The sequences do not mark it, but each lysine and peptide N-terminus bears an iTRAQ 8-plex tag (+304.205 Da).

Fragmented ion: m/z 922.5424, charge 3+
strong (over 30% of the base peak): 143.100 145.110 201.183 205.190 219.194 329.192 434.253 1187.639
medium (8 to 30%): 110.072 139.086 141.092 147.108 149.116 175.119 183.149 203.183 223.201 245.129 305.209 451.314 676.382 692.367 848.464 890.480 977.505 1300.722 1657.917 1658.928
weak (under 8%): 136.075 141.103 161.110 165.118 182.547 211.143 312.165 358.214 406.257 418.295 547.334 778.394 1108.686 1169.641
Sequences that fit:
1) ELEKPFLLPIEGVYSIPGR, very high, 99%
Mods: only the fixed ones
Elemental formula: C116[13C]14H209N29[15N]2O34
Mass error: +2.4 ppm
Intensity explained: 46%
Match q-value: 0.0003
Protein's organism: Acanthochromis polyacanthus
Precursor neutral mass: 2764.605 Da
Residues whose order the peaks leave open: P5-L7, P9-I10, G12-V13, Y14-I16, P17-G18
Interpreted peaks:
mz,ion
136.075,immonium Y
175.119,y1
183.149,int(LP-28)
211.143,int(LP)
245.129,int(PF)
312.165,y3-17
329.192,y3
358.214,int(PFL)
406.257,a1
434.253,b1
547.334,b2
676.382,b3
692.367,y6
848.464,y8
977.505,y9
1108.686,b4
1169.641,y11-18
1187.639,y11
1300.722,y12
1657.917,y15

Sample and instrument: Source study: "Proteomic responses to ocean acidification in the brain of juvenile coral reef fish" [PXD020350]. Biological source: Acanthochromis polyacanthus. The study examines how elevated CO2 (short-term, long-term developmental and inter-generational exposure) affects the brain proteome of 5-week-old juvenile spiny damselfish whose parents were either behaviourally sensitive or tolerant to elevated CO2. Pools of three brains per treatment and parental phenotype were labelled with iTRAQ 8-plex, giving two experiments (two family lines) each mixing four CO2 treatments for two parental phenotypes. The sample: material: whole brain; time: juvenile, 5 weeks old; extract: protein, tryptic peptides, SCX fractionated; mixed channels: control and elevated CO2 (short-term, long-term, inter-generational) for sensitive and tolerant parental phenotypes. Protein digestion was performed with trypsin. Spectra from Q Exactive HF.